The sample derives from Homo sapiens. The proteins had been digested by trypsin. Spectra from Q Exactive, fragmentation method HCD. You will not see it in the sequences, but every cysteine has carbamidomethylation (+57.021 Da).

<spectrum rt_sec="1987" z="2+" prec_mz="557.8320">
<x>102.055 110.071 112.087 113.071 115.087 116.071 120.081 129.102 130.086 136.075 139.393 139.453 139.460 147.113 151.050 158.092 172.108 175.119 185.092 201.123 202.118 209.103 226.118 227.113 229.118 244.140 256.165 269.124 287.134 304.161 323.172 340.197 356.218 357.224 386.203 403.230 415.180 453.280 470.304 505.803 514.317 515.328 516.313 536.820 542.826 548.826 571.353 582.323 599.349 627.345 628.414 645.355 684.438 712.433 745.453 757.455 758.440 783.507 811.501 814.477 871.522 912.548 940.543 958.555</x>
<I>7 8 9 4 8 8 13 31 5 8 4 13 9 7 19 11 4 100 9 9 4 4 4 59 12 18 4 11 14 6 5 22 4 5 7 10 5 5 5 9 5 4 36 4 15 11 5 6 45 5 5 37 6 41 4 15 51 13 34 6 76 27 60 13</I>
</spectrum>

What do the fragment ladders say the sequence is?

The precursor ion (m/z 557.8320, charge 2+) has a neutral mass of 1113.649 Da.

Start at 19.018 (water plus a proton) and follow the y series from the C-terminus:
y1 175.119: +156.101 = R
y2 304.161: +129.042 = E
y3 403.230: +99.069 = V
y4 516.313: +113.083 = L/I
y5 645.355: +129.042 = E
y6 758.440: +113.085 = L/I
y7 871.522: +113.082 = L/I
Interval from the last y ion to the full peptide (MH+): 243.13 = possibly D + K, or R + S

Reading from the N-terminal end, the b series starts at a proton (1.007):
b2 244.140: +243.133 = possibly D + K, or R + S
b3 357.224: +113.084 = L/I
b4 470.304: +113.080 = L/I
b5 599.349: +129.045 = E
b6 712.433: +113.084 = L/I
b7 811.501: +99.068 = V
b8 940.543: +129.042 = E
From the final b ion to the full peptide (MH+, water subtracted): 156.10 = R

Sequence with mass gaps: [gap 243.133]LLELVER. I and L are not distinguished.

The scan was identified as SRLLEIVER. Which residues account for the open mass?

Gap 243.133 -> SR (243.133)
Whole peptide: calculated 1113.651 Da, measured 1113.649.

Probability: 0.99
Annotated peaks: 175.119 (y1); 871.522 (y7); 940.543 (b8); 227.113 (b2-17); 758.440 (y6); 599.349 (b5); 712.433 (b6); 645.355 (y5); 516.313 (y4); 811.501 (b7); 912.548 (a8); 340.197 (b3-17); 244.140 (b2); 287.134 (y2-17); 783.507 (a7); 229.118 (internal VE); 158.092 (y1-17); 548.826 (parent-18^2+); 403.230 (y3); 505.803 (y8-17^2+); 112.087 (immonium R-17); 201.123 (internal VE-28); 386.203 (y3-17); 102.055 (immonium E); 304.161 (y2); 582.323 (b5-17); 684.438 (a6); 453.280 (b4-17); 357.224 (b3); 571.353 (a5); 627.345 (y5-18); 470.304 (b4); 514.317 (y8^2+); 356.218 (internal LLE)